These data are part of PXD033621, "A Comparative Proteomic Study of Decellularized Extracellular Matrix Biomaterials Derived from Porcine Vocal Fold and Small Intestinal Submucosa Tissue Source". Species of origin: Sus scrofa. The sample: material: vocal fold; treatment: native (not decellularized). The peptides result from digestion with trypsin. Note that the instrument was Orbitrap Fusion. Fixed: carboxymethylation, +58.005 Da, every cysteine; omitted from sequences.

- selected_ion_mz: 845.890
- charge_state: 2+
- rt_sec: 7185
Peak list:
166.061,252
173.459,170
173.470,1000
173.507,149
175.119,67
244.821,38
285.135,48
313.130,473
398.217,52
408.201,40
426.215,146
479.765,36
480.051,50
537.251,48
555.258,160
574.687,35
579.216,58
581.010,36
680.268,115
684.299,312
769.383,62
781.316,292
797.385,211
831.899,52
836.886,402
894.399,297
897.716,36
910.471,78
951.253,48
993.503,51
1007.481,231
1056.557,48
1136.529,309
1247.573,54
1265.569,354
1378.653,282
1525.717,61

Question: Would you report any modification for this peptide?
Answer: Yes, list formylation on the N-terminus.

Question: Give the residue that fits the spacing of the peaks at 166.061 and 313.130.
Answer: Peak-to-peak difference 147.069; matches phenylalanine (F), residue mass 147.068.

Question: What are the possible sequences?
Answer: [Formyl]-HFLEELLTTQCDR (probable)

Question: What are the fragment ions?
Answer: {"175.119": "y1", "579.216": "y4", "680.268": "y5", "781.316": "y6", "894.399": "y7", "1007.481": "y8", "1136.529": "y9", "1265.569": "y10", "1378.653": "y11", "1525.717": "y12", "166.061": "b1", "313.130": "b2", "426.215": "b3", "555.258": "b4", "684.299": "b5", "797.385": "b6", "910.471": "b7", "1247.573": "y10-H2O", "408.201": "b3-H2O", "537.251": "b4-H2O", "993.503": "b8-H2O", "285.135": "a2", "398.217": "a3", "769.383": "a6", "836.886": "parent-H2O²⁺"}

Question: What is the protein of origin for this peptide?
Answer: Myosin light chain phosphorylatable fast skeletal muscle protein (Mylpf, Q19AA7), residues 118 to 130 (other genes whose proteins hold it: 2).